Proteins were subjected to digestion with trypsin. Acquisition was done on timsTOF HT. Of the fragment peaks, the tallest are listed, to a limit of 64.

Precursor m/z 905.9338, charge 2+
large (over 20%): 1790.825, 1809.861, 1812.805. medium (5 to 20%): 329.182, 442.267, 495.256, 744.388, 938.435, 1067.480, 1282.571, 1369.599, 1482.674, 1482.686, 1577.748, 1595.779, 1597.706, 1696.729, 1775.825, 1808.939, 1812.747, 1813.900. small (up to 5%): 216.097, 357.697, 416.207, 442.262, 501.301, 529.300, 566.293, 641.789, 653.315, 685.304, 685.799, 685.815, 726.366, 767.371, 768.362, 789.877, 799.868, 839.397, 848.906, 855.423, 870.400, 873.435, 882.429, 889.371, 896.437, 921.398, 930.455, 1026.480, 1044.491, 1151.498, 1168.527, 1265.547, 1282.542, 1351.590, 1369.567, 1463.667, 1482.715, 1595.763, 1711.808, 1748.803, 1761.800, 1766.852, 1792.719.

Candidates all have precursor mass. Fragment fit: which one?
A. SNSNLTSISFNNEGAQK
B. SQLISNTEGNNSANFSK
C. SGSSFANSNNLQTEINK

B; SQLISNTEGNNSANFSK.

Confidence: almost certain, 99%
Ions assigned: 495.256: y4+, 566.293: y5+, 767.371: y7+, 938.435: y9+, 1067.480: y10+, 1168.527: y11+, 1282.571: y12+, 641.789: y12++, 1369.599: y13+, 685.304: y13++, 1482.686: y14+, 1595.763: y15+, 216.097: b2+, 329.182: b3+, 442.267: b4+, 529.300: b5+, 744.388: b7+, 873.435: b8+, 930.455: b9+, 1044.491: b10+, 921.398: y9-NH3+, 1151.498: y11-NH3+, 1265.547: y12-NH3+, 1351.590: y13-H2O+, 789.877: y15-NH3++, 855.423: b8-H2O+, 1026.480: b10-H2O+, 501.301: a5+, 685.799: y13++ M+1